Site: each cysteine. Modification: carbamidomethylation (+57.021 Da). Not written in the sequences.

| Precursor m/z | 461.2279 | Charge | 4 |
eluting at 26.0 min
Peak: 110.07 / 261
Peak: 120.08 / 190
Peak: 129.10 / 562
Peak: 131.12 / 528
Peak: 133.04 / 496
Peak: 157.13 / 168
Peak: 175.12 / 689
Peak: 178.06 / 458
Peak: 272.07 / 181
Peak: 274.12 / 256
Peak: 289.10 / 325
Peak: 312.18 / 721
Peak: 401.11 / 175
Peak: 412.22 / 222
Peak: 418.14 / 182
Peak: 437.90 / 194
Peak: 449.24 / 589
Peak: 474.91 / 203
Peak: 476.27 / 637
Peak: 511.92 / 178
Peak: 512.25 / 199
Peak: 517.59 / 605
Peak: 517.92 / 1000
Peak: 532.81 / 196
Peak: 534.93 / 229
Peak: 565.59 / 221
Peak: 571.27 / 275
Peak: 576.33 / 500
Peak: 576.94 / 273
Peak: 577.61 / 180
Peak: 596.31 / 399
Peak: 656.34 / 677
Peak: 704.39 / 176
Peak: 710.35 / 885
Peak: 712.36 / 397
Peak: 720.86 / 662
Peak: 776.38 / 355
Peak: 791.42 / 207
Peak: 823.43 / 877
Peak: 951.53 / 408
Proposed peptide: LCQECSIKLNFHHR
Chance of being right: 99%
Competing matches: -
PTMs: only the fixed ones
Precursor error: +0.0 ppm
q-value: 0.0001
Neutral mass: 1840.882 Da
Residues whose order the peaks leave open: none
Fragment matches: {"110.07": "Imm-H", "120.08": "Imm-F", "133.04": "Imm-C(cam)", "175.12": "y1", "274.12": "b2", "289.10": "int(CQ)", "312.18": "y2", "412.22": "y6++", "418.14": "int(CQE)", "437.90": "y10+++", "449.24": "y3", "476.27": "y7++", "532.81": "y8++", "576.33": "y9++", "576.94": "y13+++", "596.31": "y4", "656.34": "y10++", "710.35": "y5", "712.36": "y11-NH3++", "720.86": "y11++", "776.38": "y12-NH3++", "823.43": "y6", "951.53": "y7"}

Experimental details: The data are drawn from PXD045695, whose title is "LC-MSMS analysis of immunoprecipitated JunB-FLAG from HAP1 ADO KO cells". The sample derives from Homo sapiens. Conditions of this sample: strain: HAP1; material: cells; genotype: ADO knockout, transfected with JUNB-FLAG plasmid; health: chronic myelogenous leukemia derived cell line; treatment: non-targeting control siRNA; dose: 25 nM siRNA; medium: IMDM; extract: JUNB-FLAG immunoprecipitation (Flag-Trap), Arg-C digest. Tandem mass spectra were obtained on Orbitrap Eclipse by means of HCD fragmentation.